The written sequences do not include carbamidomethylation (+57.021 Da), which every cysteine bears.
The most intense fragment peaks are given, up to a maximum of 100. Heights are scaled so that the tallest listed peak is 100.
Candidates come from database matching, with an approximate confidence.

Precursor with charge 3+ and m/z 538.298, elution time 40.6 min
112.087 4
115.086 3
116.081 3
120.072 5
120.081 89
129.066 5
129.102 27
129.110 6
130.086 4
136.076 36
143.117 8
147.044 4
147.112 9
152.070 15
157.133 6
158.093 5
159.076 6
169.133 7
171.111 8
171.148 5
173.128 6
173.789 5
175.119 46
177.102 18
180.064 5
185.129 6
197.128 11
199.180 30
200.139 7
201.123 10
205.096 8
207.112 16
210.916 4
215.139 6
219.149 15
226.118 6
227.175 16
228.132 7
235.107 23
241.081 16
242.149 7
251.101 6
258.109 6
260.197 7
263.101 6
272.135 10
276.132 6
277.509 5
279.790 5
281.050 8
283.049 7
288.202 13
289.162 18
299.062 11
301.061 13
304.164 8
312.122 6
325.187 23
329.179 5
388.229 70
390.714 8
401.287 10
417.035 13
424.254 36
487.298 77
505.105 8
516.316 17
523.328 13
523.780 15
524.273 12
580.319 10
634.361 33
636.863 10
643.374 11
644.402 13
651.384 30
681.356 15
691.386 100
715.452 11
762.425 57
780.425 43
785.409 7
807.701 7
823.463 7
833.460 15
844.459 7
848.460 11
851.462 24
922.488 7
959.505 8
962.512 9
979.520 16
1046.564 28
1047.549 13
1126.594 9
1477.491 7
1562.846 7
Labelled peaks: {"112.087": "immonium R-NH3", "120.081": "immonium F", "129.066": "AG internal", "158.093": "y1-NH3+", "169.133": "a2+", "175.119": "y1+", "177.102": "GF-CO internal", "197.128": "b2+", "200.139": "VQ-CO internal", "205.096": "GF internal", "228.132": "VQ internal", "258.109": "QE internal", "272.135": "y2-NH3+", "276.132": "AGF internal", "289.162": "y2+", "304.164": "GFV internal", "325.187": "PVQ internal", "388.229": "y3+", "424.254": "b4+", "487.298": "y4+", "523.328": "b5+", "634.361": "y5+", "651.384": "b6+", "681.356": "PVQVQE internal", "691.386": "y6+", "762.425": "y7+", "780.425": "b7+", "823.463": "a8+", "833.460": "y8+", "851.462": "b8+", "922.488": "b9+", "962.512": "y9+", "979.520": "b10+", "1126.594": "b11+"}
Best candidate: VPVQVQEAAGFVVNR, probability 98%
Modifications: none; Formula: C72H117N21O21; Explained intensity: 57%; Bonds covered: 12 of 14; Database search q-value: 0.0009; Protein: 3-hydroxybutyryl-CoA dehydrogenase (HMP0721_1665, E6MHW0); Precursor neutral mass: 1611.872 Da; Order not shown by the fragments: V1-P2, V3-Q4

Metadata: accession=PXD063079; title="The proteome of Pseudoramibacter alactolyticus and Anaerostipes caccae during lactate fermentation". Organisms in this study: Anaerostipes caccae and Pseudoramibacter alactolyticus. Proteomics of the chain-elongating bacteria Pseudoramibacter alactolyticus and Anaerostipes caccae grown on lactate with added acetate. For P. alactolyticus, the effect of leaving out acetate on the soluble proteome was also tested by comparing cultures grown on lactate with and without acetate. Recorded for this sample: material: cells; time: mid-exponential phase. Digested with trypsin. Mass spectrometer Q Exactive, fragmentation HCD.